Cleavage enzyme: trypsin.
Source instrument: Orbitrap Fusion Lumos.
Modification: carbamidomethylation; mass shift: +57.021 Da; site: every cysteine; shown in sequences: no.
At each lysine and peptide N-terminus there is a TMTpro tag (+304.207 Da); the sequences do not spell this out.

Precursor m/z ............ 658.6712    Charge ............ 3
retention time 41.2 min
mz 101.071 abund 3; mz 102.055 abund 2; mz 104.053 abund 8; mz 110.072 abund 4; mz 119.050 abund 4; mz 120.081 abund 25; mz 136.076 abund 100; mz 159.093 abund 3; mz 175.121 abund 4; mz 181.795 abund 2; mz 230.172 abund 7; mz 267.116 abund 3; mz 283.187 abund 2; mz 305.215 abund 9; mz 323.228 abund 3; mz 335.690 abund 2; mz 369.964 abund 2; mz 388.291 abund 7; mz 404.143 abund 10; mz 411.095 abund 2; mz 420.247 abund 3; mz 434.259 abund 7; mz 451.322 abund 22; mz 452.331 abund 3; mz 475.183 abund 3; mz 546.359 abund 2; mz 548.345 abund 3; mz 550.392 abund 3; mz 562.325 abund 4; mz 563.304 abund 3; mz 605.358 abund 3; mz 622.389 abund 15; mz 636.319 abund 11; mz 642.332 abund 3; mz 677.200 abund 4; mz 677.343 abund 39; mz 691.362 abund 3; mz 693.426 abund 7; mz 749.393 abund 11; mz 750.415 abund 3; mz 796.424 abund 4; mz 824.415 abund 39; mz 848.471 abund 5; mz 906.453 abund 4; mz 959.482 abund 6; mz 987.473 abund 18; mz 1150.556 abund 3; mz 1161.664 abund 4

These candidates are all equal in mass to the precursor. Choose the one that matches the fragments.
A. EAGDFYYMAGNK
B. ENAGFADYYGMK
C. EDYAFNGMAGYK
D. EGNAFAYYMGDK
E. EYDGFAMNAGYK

Chosen: A (EAGDFYYMAGNK). Matched fragment ions of the b and y series: 10 for A, 2 for B, 2 for C, 2 for D and 3 for E.

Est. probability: 99%
Marked peaks: 102.055: E immonium; 104.053: M immonium; 120.081: F immonium; 136.076: Y immonium; 283.187: y2++; 305.215: cleaved tag; 434.259: b1; 451.322: y1; 548.345: y2-NH3; 562.325: b3; 605.358: y3-NH3; 622.389: y3; 677.343: b4; 693.426: y4; 796.424: a5; 824.415: b5; 959.482: a6; 987.473: b6; 1150.556: b7